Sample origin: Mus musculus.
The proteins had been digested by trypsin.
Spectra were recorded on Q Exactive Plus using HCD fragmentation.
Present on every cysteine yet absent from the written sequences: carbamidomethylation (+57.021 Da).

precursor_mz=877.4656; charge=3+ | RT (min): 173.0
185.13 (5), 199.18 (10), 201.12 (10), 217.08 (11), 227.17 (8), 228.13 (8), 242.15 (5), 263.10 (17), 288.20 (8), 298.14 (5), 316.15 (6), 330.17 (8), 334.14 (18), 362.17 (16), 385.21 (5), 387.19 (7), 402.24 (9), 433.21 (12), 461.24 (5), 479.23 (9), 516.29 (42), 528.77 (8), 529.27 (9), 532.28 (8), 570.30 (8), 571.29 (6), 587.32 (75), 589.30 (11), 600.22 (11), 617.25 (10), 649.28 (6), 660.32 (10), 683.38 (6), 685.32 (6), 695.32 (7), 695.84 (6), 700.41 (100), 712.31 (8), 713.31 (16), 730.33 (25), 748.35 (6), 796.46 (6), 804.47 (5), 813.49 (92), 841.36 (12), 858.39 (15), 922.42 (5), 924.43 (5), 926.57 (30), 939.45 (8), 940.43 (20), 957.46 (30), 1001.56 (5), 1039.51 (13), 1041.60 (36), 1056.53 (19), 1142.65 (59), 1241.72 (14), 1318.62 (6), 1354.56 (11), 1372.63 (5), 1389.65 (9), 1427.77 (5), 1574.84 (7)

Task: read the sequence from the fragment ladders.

With m/z 877.4656 and charge 3+, the precursor has a neutral mass of 2629.375 Da.

The y-ion series, read from the C-terminus, with a start of 19.018 (water plus a proton):
y2 288.20: +269.18 = tentatively L/I + R, order unknown
y3 402.24: +114.04 = N
y4 516.29: +114.05 = N
y5 587.32: +71.03 = A
y6 700.41: +113.09 = L/I
y7 813.49: +113.08 = L/I
y8 926.57: +113.08 = L/I
y9 1041.60: +115.03 = D
y10 1142.65: +101.05 = T
y11 1241.72: +99.07 = V
y13 1427.77: +186.05 = tentatively A + D, or E + G, order unknown
y14 1574.84: +147.07 = F
Remaining mass between the last y ion and MH+: 1055.54 = an unassigned stretch

b ladder, starting at 1.007 for a proton, read from the N-terminus:
b 617.25: +616.24 = an unassigned stretch
b 730.33: +113.08 = L/I
b 858.39: +128.06 = Q
b 957.46: +99.07 = V
b 1056.53: +99.07 = V
b 1318.62: +262.09 = tentatively D + F, or M + M, order unknown
b 1389.65: +71.03 = A

Between the cleavages of b 1318.62 and y 1427.77, by the precursor mass: 115.00 = D

These singly charged ions give only part of the sequence: <gap 616.24>LQVVFDAVTDLLLANN<gap 269.18>. L stands for leucine or isoleucine, which have the same mass.

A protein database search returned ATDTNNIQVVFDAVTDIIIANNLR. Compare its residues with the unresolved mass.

616.24 = ATDTNN (calculated 616.245)
269.18 = LR (calculated 269.185)
The peptide's calculated mass is 2629.371 Da.

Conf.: 99%
Ions assigned:
m/z 288.20: y(2)
m/z 402.24: y(3)
m/z 516.29: y(4)
m/z 587.32: y(5)
m/z 700.41: y(6)
m/z 813.49: y(7)
m/z 926.57: y(8)
m/z 1041.60: y(9)
m/z 1142.65: y(10)
m/z 1241.72: y(11)
m/z 1427.77: y(13)
m/z 1574.84: y(14)
m/z 617.25: b(6)
m/z 730.33: b(7)
m/z 858.39: b(8)
m/z 957.46: b(9)
m/z 1056.53: b(10)
m/z 1318.62: b(12)
m/z 1389.65: b(13)
m/z 385.21: y(3)-NH3
m/z 570.30: y(5)-NH3
m/z 683.38: y(6)-NH3
m/z 796.46: y(7)-NH3
m/z 600.22: b(6)-NH3
m/z 712.31: b(7)-H2O
m/z 713.31: b(7)-NH3
m/z 841.36: b(8)-NH3
m/z 939.45: b(9)-H2O
m/z 940.43: b(9)-NH3
m/z 1372.63: b(13)-NH3
m/z 185.13: IA internal
m/z 199.18: II-CO internal
m/z 201.12: VT internal
m/z 217.08: TD internal
m/z 227.17: II internal
m/z 228.13: NI internal
m/z 242.15: IQ internal
m/z 263.10: FD internal
m/z 298.14: VTD-H2O internal
m/z 316.15: VTD internal
m/z 330.17: TDI internal
m/z 334.14: FDA internal
m/z 362.17: VFD internal
m/z 433.21: VFDA internal
m/z 461.24: VVFD internal